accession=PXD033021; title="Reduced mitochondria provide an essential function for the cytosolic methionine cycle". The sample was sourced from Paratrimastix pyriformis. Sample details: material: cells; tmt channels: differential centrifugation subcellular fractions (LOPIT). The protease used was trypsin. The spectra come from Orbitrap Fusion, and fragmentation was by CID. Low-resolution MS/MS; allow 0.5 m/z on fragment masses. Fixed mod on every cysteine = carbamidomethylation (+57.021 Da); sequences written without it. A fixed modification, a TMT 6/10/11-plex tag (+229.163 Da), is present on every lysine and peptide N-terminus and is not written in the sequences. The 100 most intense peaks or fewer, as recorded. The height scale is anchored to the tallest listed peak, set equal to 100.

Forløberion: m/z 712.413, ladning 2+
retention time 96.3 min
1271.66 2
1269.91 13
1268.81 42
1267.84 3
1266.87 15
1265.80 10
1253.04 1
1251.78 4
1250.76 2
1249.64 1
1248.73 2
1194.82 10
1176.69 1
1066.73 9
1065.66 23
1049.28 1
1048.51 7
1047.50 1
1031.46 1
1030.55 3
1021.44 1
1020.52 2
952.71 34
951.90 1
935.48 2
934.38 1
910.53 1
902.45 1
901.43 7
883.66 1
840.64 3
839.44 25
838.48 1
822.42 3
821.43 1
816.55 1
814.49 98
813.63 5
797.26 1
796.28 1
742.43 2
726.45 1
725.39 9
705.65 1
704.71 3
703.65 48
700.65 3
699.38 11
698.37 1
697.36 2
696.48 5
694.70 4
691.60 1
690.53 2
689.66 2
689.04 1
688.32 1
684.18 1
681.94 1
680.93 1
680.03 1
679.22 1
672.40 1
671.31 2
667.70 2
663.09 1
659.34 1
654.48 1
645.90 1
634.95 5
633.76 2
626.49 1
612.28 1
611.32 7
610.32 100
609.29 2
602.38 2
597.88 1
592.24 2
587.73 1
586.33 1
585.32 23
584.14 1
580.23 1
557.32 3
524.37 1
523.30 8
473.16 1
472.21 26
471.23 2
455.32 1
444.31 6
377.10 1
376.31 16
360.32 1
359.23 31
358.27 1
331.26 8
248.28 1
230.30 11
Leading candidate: EILNDSFK
Reliability: 99%
Other contenders: none in contention
Formula: C59[13C]8H108N12[15N]2O19
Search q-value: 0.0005
Protein: Actin-binding protein F (PAPYR_115, A0ABQ8UXR4)
Location: 2001-2008
Precursor neutral mass: 1422.811 Da
Fragment annotation: 331.26 a1 | 359.23 b1 | 360.32 b1+i | 376.31 y1 | 444.31 a2 | 472.21 b2 | 473.16 b2+i | 523.30 y2 | 524.37 y2+i | 557.32 a3 | 585.32 b3 | 586.33 b3+i | 610.32 y3 | 611.32 y3+i | 699.38 b4 | 703.65 parent-H2O²⁺ | 725.39 y4 | 726.45 y4+i | 814.49 b5 | 822.42 y5-NH3 | 839.44 y5 | 901.43 b6 | 902.45 b6+i | 952.71 y6 | 1020.52 a7 | 1030.55 b7-H2O | 1048.51 b7 | 1065.66 y7 | 1066.73 y7+i